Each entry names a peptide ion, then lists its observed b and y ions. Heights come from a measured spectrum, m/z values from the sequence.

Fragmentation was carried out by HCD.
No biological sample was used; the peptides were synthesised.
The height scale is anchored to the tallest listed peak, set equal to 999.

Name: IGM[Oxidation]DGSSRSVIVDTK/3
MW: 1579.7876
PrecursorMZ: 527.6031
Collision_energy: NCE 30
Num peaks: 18
147.113 146 y1
171.113 134 b2
248.160 769 y2
318.148 24 b3
363.187 98 y3
433.175 27 b4
454.201 8 b9^2
462.256 66 y4
502.790 11 y9^2
503.735 38 b10^2
546.306 33 y10^2
560.277 11 b11^2
574.817 210 y11^2
632.331 246 y12^2
667.324 50 b13^2
705.848 191 y13^2
734.359 999 y14^2
1006.462 64 b10

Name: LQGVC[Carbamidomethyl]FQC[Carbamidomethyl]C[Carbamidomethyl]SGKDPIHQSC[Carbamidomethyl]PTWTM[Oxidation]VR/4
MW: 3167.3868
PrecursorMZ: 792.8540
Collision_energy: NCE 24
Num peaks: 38
175.119 29 y1
242.150 572 b2
299.171 178 b3
398.240 81 b4
421.223 14 y3
453.729 60 y7^2
522.270 37 y4
533.744 16 y8^2
629.948 12 b16^3
641.289 17 y10^2
672.634 24 b17^3
672.652 24 y17^3
708.350 61 y5
709.819 135 y11^2
754.989 31 b19^3
766.361 12 y12^2
779.339 48 y19^3
809.397 20 y6
814.887 251 y13^2
822.026 42 y20^3
833.397 11 b7
871.048 114 y21^3
872.401 65 y14^2
906.450 201 y7
924.392 425 y22^3
936.448 25 y15^2
944.419 25 b16^2
957.415 88 y23^3
976.422 999 y24^3
1008.475 27 y17^2
1019.108 19 y25^3
1066.481 49 y8
1088.490 26 y18^2
1131.979 16 b19^2
1153.513 79 y9
1168.506 51 y19^2
1232.535 15 y20^2
1281.571 36 y10

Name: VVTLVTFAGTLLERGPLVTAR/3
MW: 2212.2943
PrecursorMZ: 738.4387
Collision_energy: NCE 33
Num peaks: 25
175.119 134 y1
199.144 201 b2
246.156 12 y2
300.192 172 b3
347.204 17 y3
413.276 98 b4
435.269 56 y8^2
446.272 10 y4
512.344 20 b5
556.333 22 y10^2
612.875 26 y11^2
656.409 16 y6
663.399 39 y12^2
691.909 226 y13^2
713.430 61 y7
727.428 249 y14^2
800.962 379 y15^2
851.486 999 y16^2
869.532 11 y8
901.020 706 y17^2
957.562 224 y18^2
989.567 11 b10
998.574 13 y9
1008.086 624 y19^2
1057.620 47 y20^2

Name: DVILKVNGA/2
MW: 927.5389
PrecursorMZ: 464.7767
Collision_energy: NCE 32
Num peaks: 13
147.076 93 y2
215.103 796 b2
261.119 72 y3
328.187 167 b3
357.729 54 y7^2
360.188 82 y4
407.263 30 y8^2
441.271 26 b4
488.283 680 y5
569.366 39 b5
601.367 999 y6
668.434 35 b6
714.451 885 y7

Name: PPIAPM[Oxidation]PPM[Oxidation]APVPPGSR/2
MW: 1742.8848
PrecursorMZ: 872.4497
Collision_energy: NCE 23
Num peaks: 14
175.119 41 y1
308.197 221 b3
379.234 999 b4
513.278 415 y5
561.292 143 y11^2
623.322 296 b6
683.336 871 y13^2
718.855 182 y14^2
823.923 463 y16^2
1035.500 60 b10
1121.577 445 y11
1231.621 326 b12
1365.665 819 y13
1436.703 246 y14

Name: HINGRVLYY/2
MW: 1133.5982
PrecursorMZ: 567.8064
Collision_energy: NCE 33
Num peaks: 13
182.081 313 y1
251.150 283 b2
289.662 30 b5^2
339.196 35 b6^2
345.145 72 y2
395.738 164 b7^2
477.269 127 b8^2
578.316 20 b5
677.384 29 b6
770.420 94 y6
790.468 82 b7
884.462 999 y7
997.547 545 y8

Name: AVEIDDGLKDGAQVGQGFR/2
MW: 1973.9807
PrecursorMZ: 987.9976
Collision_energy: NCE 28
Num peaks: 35
171.113 421 b2
175.119 275 y1
300.155 906 b3
322.187 52 y2
379.209 298 y3
413.239 140 b4
507.267 113 y4
528.266 119 b5
564.289 624 y5
581.802 110 y11^2
638.344 44 y12^2
643.293 212 b6
663.357 299 y6
666.855 545 y13^2
700.315 262 b7
724.368 599 y14^2
781.882 217 y15^2
791.416 246 y7
813.399 176 b8
838.424 510 y16^2
862.453 159 y8
902.945 427 y17^2
919.474 897 y9
952.479 123 y18^2
1034.501 999 y10
1056.521 368 b10
1113.542 55 b11
1162.596 639 y11
1184.579 91 b12
1275.680 104 y12
1312.638 99 b13
1332.702 541 y13
1411.706 84 b14
1447.729 195 y14
1562.756 256 y15

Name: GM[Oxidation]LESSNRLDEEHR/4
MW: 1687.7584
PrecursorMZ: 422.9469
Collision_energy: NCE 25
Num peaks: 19
156.593 14 y2^2
175.119 78 y1
205.064 185 b2
221.114 36 y3^2
312.178 92 y2
318.148 19 b3
385.855 28 y9^3
414.866 168 y10^3
441.220 26 y3
446.203 51 b8^2
457.880 25 y11^3
477.741 12 y7^2
495.574 205 y12^3
534.763 75 y8^2
570.263 53 y4
578.279 136 y9^2
621.795 999 y10^2
685.290 27 y5
686.316 435 y11^2

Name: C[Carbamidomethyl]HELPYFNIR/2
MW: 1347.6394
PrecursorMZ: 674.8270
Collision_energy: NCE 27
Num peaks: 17
175.119 41 y1
288.203 11 y2
298.097 559 b2
402.246 27 y3
427.139 524 b3
540.224 315 b4
549.314 29 y4
594.812 197 y9^2
637.276 6 b5
712.378 35 y5
800.340 16 b6
809.430 999 y6
922.515 363 y7
947.408 10 b7
1051.557 535 y8
1061.451 11 b8
1174.535 14 b9

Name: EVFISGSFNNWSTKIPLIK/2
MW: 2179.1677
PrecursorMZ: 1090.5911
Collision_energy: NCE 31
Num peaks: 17
147.113 108 y1
229.118 374 b2
260.197 175 y2
373.281 19 y3
376.187 508 b3
470.334 999 y4
489.271 58 b4
576.303 21 b5
583.418 75 y5
711.513 31 y6
812.560 23 y7
846.459 63 y15^2
899.592 93 y8
903.001 21 y16^2
1095.510 22 b10
1547.858 21 y13
1691.911 27 y15

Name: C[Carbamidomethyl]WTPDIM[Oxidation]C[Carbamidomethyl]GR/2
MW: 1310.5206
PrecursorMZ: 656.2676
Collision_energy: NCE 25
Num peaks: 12
175.119 12 y1
232.140 13 y2
347.117 450 b2
392.171 15 y3
432.689 144 y7^2
448.165 433 b3
483.213 119 y8^2
539.206 71 y4
652.291 63 y5
767.317 36 y6
864.370 999 y7
965.418 487 y8

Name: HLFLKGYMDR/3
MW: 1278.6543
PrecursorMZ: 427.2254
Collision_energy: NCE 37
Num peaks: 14
175.119 740 y1
251.150 784 b2
290.146 114 y2
348.713 30 b6^2
385.187 54 y6^2
398.219 371 b3
421.186 370 y3
441.729 19 y7^2
511.303 62 b4
515.263 19 y8^2
584.250 192 y4
641.271 999 y5
769.366 222 y6
882.450 86 y7